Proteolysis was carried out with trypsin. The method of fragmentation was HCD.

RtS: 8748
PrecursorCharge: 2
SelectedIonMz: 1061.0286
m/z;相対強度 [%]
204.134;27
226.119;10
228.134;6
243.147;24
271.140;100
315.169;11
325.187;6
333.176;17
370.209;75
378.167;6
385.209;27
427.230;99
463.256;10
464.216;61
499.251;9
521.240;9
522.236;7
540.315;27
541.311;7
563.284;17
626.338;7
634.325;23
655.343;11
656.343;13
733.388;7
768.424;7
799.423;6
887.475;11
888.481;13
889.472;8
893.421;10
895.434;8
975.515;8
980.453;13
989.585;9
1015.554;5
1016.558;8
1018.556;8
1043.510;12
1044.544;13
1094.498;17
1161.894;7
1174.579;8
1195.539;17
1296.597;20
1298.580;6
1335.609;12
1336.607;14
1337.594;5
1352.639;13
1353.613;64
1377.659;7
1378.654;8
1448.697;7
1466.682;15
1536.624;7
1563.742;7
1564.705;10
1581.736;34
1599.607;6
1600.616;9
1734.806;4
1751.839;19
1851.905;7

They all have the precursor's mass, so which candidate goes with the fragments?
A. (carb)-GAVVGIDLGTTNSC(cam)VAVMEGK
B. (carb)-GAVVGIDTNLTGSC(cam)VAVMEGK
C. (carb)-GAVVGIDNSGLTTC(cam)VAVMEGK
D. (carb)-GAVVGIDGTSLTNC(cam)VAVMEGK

Answer A: (carb)-GAVVGIDLGTTNSC(cam)VAVMEGK. b and y ions matched: 21 for A, 16 for B, 16 for C and 15 for D.

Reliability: 99%
Ion assignments: 204.13 [y(2)] | 243.15 [a(3)] | 271.14 [b(3)] | 315.17 [y(3)-H2O] | 333.18 [y(3)] | 370.21 [b(4)] | 385.21 [internal VGID] | 427.23 [b(5)] | 464.22 [y(4)] | 540.32 [b(6)] | 563.28 [y(5)] | 634.33 [y(6)] | 655.34 [b(7)] | 733.39 [y(7)] | 768.42 [b(8)] | 893.42 [y(8)] | 980.45 [y(9)] | 1094.50 [y(10)] | 1195.54 [y(11)] | 1296.60 [y(12)] | 1335.61 [y(13)-H2O] | 1336.61 [y(13)-NH3] | 1353.61 [y(13)] | 1448.70 [y(14)-H2O] | 1466.68 [y(14)] | 1564.71 [y(15)-NH3] | 1581.74 [y(15)] | 1734.81 [y(17)-NH3] | 1751.84 [y(17)]